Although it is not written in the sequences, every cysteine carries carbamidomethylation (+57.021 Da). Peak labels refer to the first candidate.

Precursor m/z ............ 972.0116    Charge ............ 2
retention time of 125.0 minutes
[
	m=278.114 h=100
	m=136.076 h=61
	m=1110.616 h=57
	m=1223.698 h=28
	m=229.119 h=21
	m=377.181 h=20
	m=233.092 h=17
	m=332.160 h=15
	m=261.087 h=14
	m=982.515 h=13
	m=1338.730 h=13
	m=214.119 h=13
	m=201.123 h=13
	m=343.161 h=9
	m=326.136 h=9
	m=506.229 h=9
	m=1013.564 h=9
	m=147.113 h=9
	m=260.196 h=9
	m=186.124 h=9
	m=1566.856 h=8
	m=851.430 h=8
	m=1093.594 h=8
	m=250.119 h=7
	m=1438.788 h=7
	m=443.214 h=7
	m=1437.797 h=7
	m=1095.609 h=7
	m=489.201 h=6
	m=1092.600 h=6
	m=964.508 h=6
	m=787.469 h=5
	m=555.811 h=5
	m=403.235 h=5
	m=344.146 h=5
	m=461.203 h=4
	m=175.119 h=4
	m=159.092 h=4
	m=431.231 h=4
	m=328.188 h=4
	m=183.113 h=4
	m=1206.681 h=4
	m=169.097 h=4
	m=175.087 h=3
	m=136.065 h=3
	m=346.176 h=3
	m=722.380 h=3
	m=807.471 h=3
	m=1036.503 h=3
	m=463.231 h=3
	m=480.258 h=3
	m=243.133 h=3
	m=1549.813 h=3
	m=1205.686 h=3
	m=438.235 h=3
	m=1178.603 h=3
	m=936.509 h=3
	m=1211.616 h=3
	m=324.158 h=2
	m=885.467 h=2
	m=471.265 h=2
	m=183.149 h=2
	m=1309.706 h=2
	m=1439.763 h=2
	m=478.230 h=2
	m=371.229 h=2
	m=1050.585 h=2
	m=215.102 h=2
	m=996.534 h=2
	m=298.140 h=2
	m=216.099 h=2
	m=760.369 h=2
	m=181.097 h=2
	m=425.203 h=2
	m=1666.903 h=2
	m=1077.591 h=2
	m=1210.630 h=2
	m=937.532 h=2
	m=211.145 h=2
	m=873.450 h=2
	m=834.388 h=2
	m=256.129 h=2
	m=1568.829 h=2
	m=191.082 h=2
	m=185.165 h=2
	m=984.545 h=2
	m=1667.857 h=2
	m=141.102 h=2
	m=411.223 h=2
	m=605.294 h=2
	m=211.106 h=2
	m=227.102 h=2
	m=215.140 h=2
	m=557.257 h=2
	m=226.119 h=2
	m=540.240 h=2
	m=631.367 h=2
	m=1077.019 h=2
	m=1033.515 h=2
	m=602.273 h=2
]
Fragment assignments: 147.11: y1, 260.20: y2, 631.37: y5, 787.47: y6, 1013.56: y8, 1110.62: y9, 555.81: y9++, 1223.70: y10, 1338.73: y11, 1437.80: y12, 278.11: b2, 377.18: b3, 506.23: b4, 605.29: b5, 371.23: y3-H2O, 996.53: y8-NH3, 1092.60: y9-H2O, 1093.59: y9-NH3, 1205.69: y10-H2O, 1206.68: y10-NH3, 1549.81: y13-NH3, 261.09: b2-NH3, 489.20: b4-NH3, 250.12: a2, 478.23: a4, 183.15: internal-LP-CO, 186.12: internal-NV-CO, 201.12: internal-VE-CO, 211.11: internal-VE-H2O, 211.15: internal-LP, 214.12: internal-NV, 215.10: internal-VD, 215.14: internal-LE-CO, 227.10: internal-PE, 229.12: internal-VE, 243.13: internal-LE, 324.16: internal-PPE, 326.14: internal-EVD-H2O, 328.19: internal-VEV, 343.16: internal-NVE, 344.15: internal-EVD, 443.21: internal-VEVD, 480.26: internal-PPER, 722.38: internal-PPERLE, 136.08: imm. Y, 1438.79: y12 isotope
Putative peptide: YNVEVDLPPERLEELK
Match confidence: confident
Modified residues: none
Formula: C87H139N21O29
Bond coverage: 11 of 15
Taxon: Chlamydomonas reinhardtii

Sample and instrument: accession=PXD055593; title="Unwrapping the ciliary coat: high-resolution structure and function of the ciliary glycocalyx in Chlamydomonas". This one is from Chlamydomonas reinhardtii. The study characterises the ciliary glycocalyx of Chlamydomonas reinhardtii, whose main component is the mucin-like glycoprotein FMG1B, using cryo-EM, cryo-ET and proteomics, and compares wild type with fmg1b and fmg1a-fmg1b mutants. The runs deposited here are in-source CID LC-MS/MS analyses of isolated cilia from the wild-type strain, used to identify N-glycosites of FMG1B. Sample details: strain: M32; genotype: wild type; material: isolated cilia. Digestion of the proteins employed trypsin. Spectra were acquired by HCD fragmentation; the instrument was Q Exactive HF.